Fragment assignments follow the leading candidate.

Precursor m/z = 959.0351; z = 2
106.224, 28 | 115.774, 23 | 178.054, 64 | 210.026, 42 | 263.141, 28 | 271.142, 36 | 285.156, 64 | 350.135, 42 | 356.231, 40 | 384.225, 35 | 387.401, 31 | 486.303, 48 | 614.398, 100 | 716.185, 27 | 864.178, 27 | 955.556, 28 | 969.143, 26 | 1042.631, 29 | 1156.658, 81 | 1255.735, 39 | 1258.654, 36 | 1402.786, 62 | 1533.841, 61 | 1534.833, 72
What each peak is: 486.303 [y4], 614.398 [y5 +K], 1042.631 [y9], 1156.658 [y10 +N], 1255.735 [y11 +V], 1402.786 [y12 +F], 1533.841 [y13 +M], 285.156 [b3 +LGN], 384.225 [b4 +V], 356.231 [a4], 271.142 [int. GNV], 1534.833 [y13 13C]
Putative peptide: LGNVMFVNSLIDKPITR
Estimated confidence: very high
Alternative assignments: none
Intensity explained: 62%
Bond coverage: 8 of 16

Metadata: Peptides were generated by digestion with trypsin. The mass spectrometer used was Q Exactive, with HCD as the fragmentation method.